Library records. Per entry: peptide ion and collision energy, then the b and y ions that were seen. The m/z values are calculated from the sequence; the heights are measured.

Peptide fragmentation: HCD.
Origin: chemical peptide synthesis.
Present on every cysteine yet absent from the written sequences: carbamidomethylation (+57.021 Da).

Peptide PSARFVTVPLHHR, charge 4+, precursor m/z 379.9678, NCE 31
(156.593; 400) y2++
(175.119; 5000) y1+
(185.092; 200) b2+
(206.619; 300) b4++
(225.122; 3501) y3++
(280.153; 400) b5++
(281.664; 600) y4++
(312.178; 5497) y2+
(329.687; 900) b6++
(330.190; 6899) y5++
(380.211; 3899) b7++
(412.230; 300) b4+
(421.247; 400) y10+++
(429.745; 800) b8++
(430.248; 500) y7++
(444.926; 300) y11+++
(449.237; 8100) y3+
(473.937; 1600) y12+++
(478.272; 500) b9++
(559.299; 300) b5+
(562.321; 3100) y4+
(658.367; 600) b6+
(659.374; 9999) y5+
(758.442; 300) y6+
(759.415; 1600) b7+
(858.483; 1500) b8+
(859.490; 700) y7+
(1068.620; 200) b10+

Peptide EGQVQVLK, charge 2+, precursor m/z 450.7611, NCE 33
(147.113; 9999) y1+
(187.071; 400) b2+
(260.197; 9198) y2+
(315.130; 1200) b3+
(359.265; 6201) y3+
(414.198; 200) b4+
(487.324; 7797) y4+
(586.392; 7201) y5+
(714.451; 800) y6+
(771.472; 1400) y7+

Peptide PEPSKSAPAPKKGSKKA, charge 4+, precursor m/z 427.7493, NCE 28
(218.150; 800) y2+
(227.103; 5000) b2+
(270.145; 300) b5++
(309.700; 800) y6++
(324.155; 200) b3+
(337.882; 1500) y10+++
(349.179; 2099) b7++
(361.561; 400) y11+++
(406.900; 500) b12+++
(422.274; 2900) y8++
(433.224; 300) b9++
(457.793; 1000) y9++
(490.298; 1200) y5+
(494.631; 9999) y15+++
(506.319; 7402) y10++
(537.646; 600) y16+++
(539.282; 300) b5+
(541.838; 1100) y11++
(585.354; 2600) y12++
(618.393; 600) y6+
(649.401; 600) y13++
(692.917; 1100) y14++
(843.541; 1000) y8+
(1011.631; 300) y10+

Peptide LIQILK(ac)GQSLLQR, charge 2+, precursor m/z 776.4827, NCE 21
(175.119; 1400) y1+
(227.175; 600) b2+
(303.178; 1899) y2+
(355.234; 3701) b3+
(416.262; 2400) y3+
(468.318; 3100) b4+
(486.285; 100) y8++
(529.346; 1300) y4+
(542.827; 200) y9++
(581.402; 2600) b5+
(599.369; 300) y10++
(616.378; 2300) y5+
(663.399; 5297) y11++
(719.941; 300) y12++
(744.436; 1300) y6+
(751.508; 5400) b6+
(801.458; 9999) y7+
(808.529; 1000) b7+
(936.588; 1400) b8+
(971.563; 5600) y8+
(1023.620; 1000) b9+
(1084.647; 3701) y9+
(1136.704; 700) b10+
(1197.731; 2600) y10+
(1249.788; 1000) b11+
(1325.790; 700) y11+
(1377.846; 800) b12+

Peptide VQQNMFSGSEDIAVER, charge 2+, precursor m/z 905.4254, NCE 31
(175.119; 1700) y1+
(228.134; 3701) b2+
(304.162; 1200) y2+
(356.193; 1200) b3+
(403.230; 900) y3+
(470.236; 900) b4+
(474.267; 2400) y4+
(587.351; 3501) y5+
(601.276; 900) b5+
(702.378; 1400) y6+
(748.345; 400) b6+
(831.421; 900) y7+
(918.453; 1600) y8+
(975.474; 5400) y9+
(1062.506; 9398) y10+
(1209.575; 9999) y11+
(1340.615; 3798) y12+
(1454.658; 4299) y13+
(1582.717; 2600) y14+

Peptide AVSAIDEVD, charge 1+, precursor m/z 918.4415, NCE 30
(171.113; 3462) b2+
(258.145; 3845) b3+
(329.182; 9999) b4+
(442.266; 3462) b5+
(557.293; 2307) b6+
(686.336; 4807) b7+
(785.404; 1538) b8+

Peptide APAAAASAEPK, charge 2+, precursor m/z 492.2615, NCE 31
(147.113; 2900) y1+
(169.097; 5800) b2+
(240.134; 5297) b3+
(244.166; 5600) y2+
(311.171; 2800) b4+
(382.208; 900) b5+
(444.245; 300) y4+
(453.246; 400) b6+
(456.743; 9999) y10++
(531.277; 1200) y5+
(602.314; 3200) y6+
(611.315; 500) b8+
(673.352; 4599) y7+
(744.389; 5200) y8+
(815.426; 7299) y9+

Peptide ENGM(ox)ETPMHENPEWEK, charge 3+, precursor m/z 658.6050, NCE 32
(147.113; 2900) y1+
(244.093; 1000) b2+
(276.155; 1600) y2+
(301.114; 500) b3+
(344.669; 600) y5++
(462.235; 2500) y3+
(534.741; 4199) y8++
(591.277; 400) y4+
(600.261; 1100) y9++
(648.788; 9999) y10++
(688.330; 3798) y5+
(699.311; 4199) y11++
(763.833; 1899) y12++
(802.373; 2199) y6+
(837.350; 600) y13++
(865.861; 1999) y14++
(931.416; 2800) y7+
(1043.392; 200) b9+
(1068.474; 1800) y8+
(1199.515; 300) y9+
(1296.568; 1700) y10+

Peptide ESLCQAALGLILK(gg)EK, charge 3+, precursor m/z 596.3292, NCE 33
(147.113; 500) y1+
(217.082; 400) b2+
(276.155; 900) y2+
(316.192; 300) y4++
(330.166; 100) b3+
(372.734; 800) y5++
(429.276; 200) y6++
(457.787; 200) y7++
(490.197; 300) b4+
(514.329; 300) y8++
(518.293; 5698) y3+
(618.255; 600) b5+
(631.377; 9999) y4+
(649.396; 100) y11++
(689.292; 1200) b6+
(729.411; 400) y12++
(744.461; 6098) y5+
(760.329; 1899) b7+
(857.545; 1500) y6+
(873.413; 200) b8+
(914.567; 6000) y7+
(930.435; 1600) b9+
(1027.651; 1800) y8+
(1043.519; 400) b10+
(1098.688; 900) y9+
(1169.725; 400) y10+

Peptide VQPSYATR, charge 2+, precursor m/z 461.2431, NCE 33
(175.119; 2099) y1+
(228.134; 1300) b2+
(347.204; 500) y3+
(347.680; 900) y6++
(510.267; 700) y4+
(597.299; 1700) y5+
(694.352; 9999) y6+

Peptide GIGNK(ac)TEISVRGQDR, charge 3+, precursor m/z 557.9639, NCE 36
(171.113; 900) b2+
(175.119; 2099) y1+
(228.134; 400) b3+
(342.177; 400) b4+
(409.217; 600) y7++
(465.759; 1700) y8++
(475.226; 400) y4+
(530.281; 2300) y9++
(580.805; 5898) y10++
(665.857; 3300) y11++
(722.879; 1300) y12++
(751.390; 9999) y13++

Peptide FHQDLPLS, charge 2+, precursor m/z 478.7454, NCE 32
(106.050; 1800) y1+
(110.071; 800) imm. H
(219.134; 500) y2+
(264.614; 400) b4++
(285.135; 2400) b2+
(316.187; 900) y3+
(321.156; 200) b5++
(369.682; 700) b6++
(413.193; 800) b3+
(528.220; 4199) b4+
(641.304; 9999) b5+
(738.357; 600) b6+
(851.441; 200) b7+